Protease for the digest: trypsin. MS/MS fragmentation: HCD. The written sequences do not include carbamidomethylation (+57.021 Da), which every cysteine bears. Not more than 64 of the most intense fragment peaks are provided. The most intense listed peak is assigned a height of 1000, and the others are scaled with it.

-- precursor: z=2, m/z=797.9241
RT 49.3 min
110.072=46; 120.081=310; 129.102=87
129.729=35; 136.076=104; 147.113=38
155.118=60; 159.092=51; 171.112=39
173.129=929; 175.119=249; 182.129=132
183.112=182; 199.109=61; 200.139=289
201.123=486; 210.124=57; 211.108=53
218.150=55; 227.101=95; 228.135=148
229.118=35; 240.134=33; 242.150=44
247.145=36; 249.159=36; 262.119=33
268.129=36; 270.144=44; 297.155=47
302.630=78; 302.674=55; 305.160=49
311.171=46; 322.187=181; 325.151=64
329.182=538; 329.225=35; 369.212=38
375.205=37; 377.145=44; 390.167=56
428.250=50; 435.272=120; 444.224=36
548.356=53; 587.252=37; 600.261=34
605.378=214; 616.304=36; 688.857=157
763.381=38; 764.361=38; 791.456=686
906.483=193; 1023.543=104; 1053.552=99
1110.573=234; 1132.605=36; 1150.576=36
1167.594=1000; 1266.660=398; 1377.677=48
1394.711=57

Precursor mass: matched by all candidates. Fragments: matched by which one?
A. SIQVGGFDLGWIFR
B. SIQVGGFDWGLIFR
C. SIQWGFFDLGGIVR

Answer B: SIQVGGFDWGLIFR. b and y ions that find a matching peak: 13 for A, 15 for B and 6 for C.

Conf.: 99%
Explained peaks:
120.081,imm(F)
159.092,imm(W)
171.112,internal-GL
173.129,a2
175.119,y1
183.112,b2-H2O
200.139,internal-QV-CO
201.123,b2
228.135,internal-QV
242.150,internal-IQ
262.119,internal-GGF
305.160,y2-NH3
311.171,b3-H2O
322.187,y2
329.182,b3
377.145,internal-GGFD
428.250,b4
435.272,y3
548.356,y4
605.378,y5
688.857,y12-H2O 2+
791.456,y6
906.483,y7
1053.552,y8
1110.573,y9
1150.576,y10-NH3
1167.594,y10
1266.660,y11
1394.711,y12